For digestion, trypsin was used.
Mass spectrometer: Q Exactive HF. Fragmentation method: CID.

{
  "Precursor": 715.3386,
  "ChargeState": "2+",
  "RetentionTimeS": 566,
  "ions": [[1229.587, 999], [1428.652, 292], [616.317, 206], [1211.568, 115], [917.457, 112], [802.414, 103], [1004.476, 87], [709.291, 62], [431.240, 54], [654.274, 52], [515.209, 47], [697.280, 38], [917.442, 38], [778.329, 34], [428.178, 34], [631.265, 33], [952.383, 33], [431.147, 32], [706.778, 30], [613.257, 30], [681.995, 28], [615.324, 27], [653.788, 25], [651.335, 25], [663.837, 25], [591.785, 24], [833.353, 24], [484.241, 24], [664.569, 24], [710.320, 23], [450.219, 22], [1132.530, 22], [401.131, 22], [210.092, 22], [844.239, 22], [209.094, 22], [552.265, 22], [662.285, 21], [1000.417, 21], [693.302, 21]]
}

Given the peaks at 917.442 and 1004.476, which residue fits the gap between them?
A residue mass of 87.032, that of serine (S), matches the observed gap of 87.034.

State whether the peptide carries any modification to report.
No, none to report.

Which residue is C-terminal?
Arginine, i.e. R.

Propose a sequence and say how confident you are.
EAPQSDSVGQQAGR (high)

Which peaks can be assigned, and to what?
431.240 (y4+); 616.317 (y6+); 802.414 (y8+); 917.442 (y9+); 1004.476 (y10+); 1132.530 (y11+); 1229.587 (y12+); 450.219 (y9-H2O++); 1211.568 (y12-H2O+); 697.280 (b7-H2O+); 428.178 (int(PQSD)); 515.209 (int(PQSDS))

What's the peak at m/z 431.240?
Identity of m/z 431.240: y4+ - the last 4 residues (QAGR), charge 1+.

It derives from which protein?
RIKEN cDNA 2900026A02 gene (2900026A02Rik, A0A1B0GR85), residues 1222 to 1235.

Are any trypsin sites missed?
No.